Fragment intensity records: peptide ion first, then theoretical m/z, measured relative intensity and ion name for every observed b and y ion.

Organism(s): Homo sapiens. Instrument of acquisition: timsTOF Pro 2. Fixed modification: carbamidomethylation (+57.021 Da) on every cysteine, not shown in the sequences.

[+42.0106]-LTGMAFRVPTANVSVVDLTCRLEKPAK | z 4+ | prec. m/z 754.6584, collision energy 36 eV
1) 315.203 71.4 "y3+"
2) 501.282 49.7 "y8++"
3) 508.273 72.6 "b9++"
4) 594.316 76.6 "b11++"
5) 608.348 90.9 "y10++"
6) 665.861 54.3 "y11++"
7) 715.395 50.9 "y12++"
8) 764.929 100.0 "y13++"
9) 808.445 53.7 "y14++"
10) 843.456 69.7 "b16++"
11) 857.980 71.4 "y15++"
12) 915.001 47.4 "y16++"
13) 950.520 82.3 "y17++"
14) 957.511 48.6 "b18++"
15) 1001.044 42.8 "y18++"
16) 1001.556 28.0 "y8+"
17) 1049.570 50.3 "y19++"
18) 1102.604 5.1 "y9+"
19) 1177.155 48.0 "y21++"
20) 1187.624 68.6 "b11+"
21) 1301.667 38.9 "b12+"

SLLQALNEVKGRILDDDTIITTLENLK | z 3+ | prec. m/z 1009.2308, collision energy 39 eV
1) 260.197 76.3 "y2+"
2) 314.207 60.2 "b3+"
3) 374.240 46.6 "y3+"
4) 503.282 86.4 "y4+"
5) 626.387 44.1 "b6+"
6) 655.383 82.2 "b12++"
7) 717.414 47.5 "y6+"
8) 768.467 100.0 "b14++"
9) 818.462 53.4 "y7+"
10) 931.546 86.4 "y8+"
11) 941.007 54.2 "b17++"
12) 1029.576 59.3 "y18++"
13) 1104.615 34.7 "b20++"
14) 1145.678 38.1 "y10+"
15) 1262.205 65.2 "b23++"
16) 1326.726 66.9 "b24++"

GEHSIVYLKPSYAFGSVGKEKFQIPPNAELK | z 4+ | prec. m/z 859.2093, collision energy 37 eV
1) 324.130 79.3 "b3+"
2) 411.162 74.9 "b4+"
3) 514.282 54.8 "b9++"
4) 524.246 56.2 "b5+"
5) 606.325 59.4 "b11++"
6) 623.315 74.9 "b6+"
7) 642.869 79.3 "y11++"
8) 687.856 85.2 "b12++"
9) 707.390 35.5 "y12++"
10) 768.425 57.4 "y7+"
11) 786.378 53.6 "b7+"
12) 796.909 58.7 "b14++"
13) 799.949 30.3 "y14++"
14) 849.483 74.9 "y15++"
15) 881.509 34.8 "y8+"
16) 892.999 100.0 "y16++"
17) 899.462 61.9 "b8+"
18) 946.981 65.2 "b18++"
19) 995.044 60.0 "y18++"
20) 1009.568 43.9 "y9+"
21) 1027.557 80.7 "b9+"
22) 1030.562 58.7 "y19++"
23) 1075.549 62.6 "b20++"
24) 1156.636 31.0 "y10+"
25) 1204.136 74.2 "y22++"

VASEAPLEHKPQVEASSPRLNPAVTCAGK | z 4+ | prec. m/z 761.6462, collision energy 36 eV
1) 387.187 71.8 "b4+"
2) 435.202 23.9 "y4+"
3) 458.225 33.7 "b5+"
4) 459.229 51.5 "y9++"
5) 536.250 68.1 "y5+"
6) 685.864 6.8 "y13++"
7) 693.872 64.4 "b13++"
8) 729.380 54.0 "y14++"
9) 758.394 96.9 "b14++"
10) 764.899 100.0 "y15++"
11) 797.404 31.9 "b8+"
12) 803.408 82.2 "y8+"
13) 829.420 93.8 "y16++"
14) 878.954 57.7 "y17++"
15) 929.471 76.7 "b18++"
16) 934.463 62.0 "b9+"
17) 942.983 77.9 "y18++"
18) 991.510 48.5 "y19++"
19) 1007.521 38.6 "b19++"
20) 1030.535 52.8 "y10+"
21) 1055.557 52.1 "y20++"
22) 1062.558 29.4 "b10+"
23) 1064.063 33.7 "b20++"
24) 1124.087 76.1 "y21++"
25) 1159.611 39.3 "b11+"
26) 1254.664 54.0 "b24++"
27) 1293.677 67.5 "y24++"
28) 1305.188 31.3 "b25++"

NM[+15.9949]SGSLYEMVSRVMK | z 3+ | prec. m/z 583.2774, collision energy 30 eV
1) 278.153 47.4 "y2+"
2) 349.118 62.2 "b3+"
3) 490.257 93.3 "y8++"
4) 533.323 54.8 "y4+"
5) 571.788 17.0 "y9++"
6) 606.255 51.1 "b6+"
7) 620.355 41.5 "y5+"
8) 700.357 100.0 "y12++"
9) 719.423 36.3 "y6+"
10) 743.873 59.3 "y13++"
11) 817.391 48.9 "y14++"
12) 850.464 45.2 "y7+"
13) 979.506 46.7 "y8+"
14) 1142.570 17.0 "y9+"

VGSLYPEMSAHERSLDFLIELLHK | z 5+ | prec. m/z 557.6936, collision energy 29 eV
1) 376.737 99.4 "y6++"
2) 397.256 52.6 "y3+"
3) 510.340 100.0 "y4+"
4) 617.329 46.0 "b6+"
5) 639.382 54.0 "y5+"
6) 752.466 88.8 "y6+"
7) 865.551 5.9 "y7+"
8) 1020.041 59.2 "y17++"

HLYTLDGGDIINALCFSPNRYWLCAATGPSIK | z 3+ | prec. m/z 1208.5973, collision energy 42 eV
1) 251.150 66.4 "b2+"
2) 251.155 96.1 "y5++"
3) 444.282 60.9 "y4+"
4) 515.261 49.2 "b4+"
5) 602.351 63.3 "y6+"
6) 628.345 100.0 "b5+"
7) 743.372 36.7 "b6+"
8) 857.415 32.0 "b8+"
9) 1211.086 18.8 "b21++"
10) 1213.591 20.3 "y21++"
11) 1304.126 68.0 "b22++"
12) 1326.675 15.6 "y23++"
13) 1441.210 74.2 "y26++"
14) 1498.723 52.3 "y27++"

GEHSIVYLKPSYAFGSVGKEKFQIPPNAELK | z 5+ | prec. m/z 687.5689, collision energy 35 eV
1) 324.130 33.0 "b3+"
2) 384.716 78.0 "y7++"
3) 411.162 37.0 "b4+"
4) 450.235 70.0 "b8++"
5) 460.277 36.5 "y4+"
6) 524.246 63.5 "b5+"
7) 562.809 55.5 "b10++"
8) 574.320 40.0 "y5+"
9) 623.315 68.0 "b6+"
10) 671.372 43.5 "y6+"
11) 687.856 88.0 "b12++"
12) 723.375 40.0 "b13++"
13) 768.425 100.0 "y7+"
14) 771.438 34.0 "y13++"
15) 786.378 26.0 "b7+"
16) 796.909 50.5 "b14++"
17) 799.949 52.0 "y14++"
18) 825.420 66.5 "b15++"
19) 849.483 29.0 "y15++"
20) 868.936 40.0 "b16++"
21) 881.509 35.5 "y8+"
22) 892.999 35.0 "y16++"
23) 899.462 78.0 "b8+"
24) 918.470 63.5 "b17++"
25) 946.981 46.0 "b18++"
26) 995.044 38.5 "y18++"
27) 1009.568 39.0 "y9+"
28) 1027.557 53.5 "b9+"
29) 1156.636 42.0 "y10+"

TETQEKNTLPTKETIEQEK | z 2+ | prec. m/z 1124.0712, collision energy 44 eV
1) 747.388 72.4 "y6+"
2) 1045.516 79.8 "b9+"
3) 1105.573 100.0 "y9+"
4) 1202.626 57.5 "y10+"
5) 1371.711 50.0 "b12+"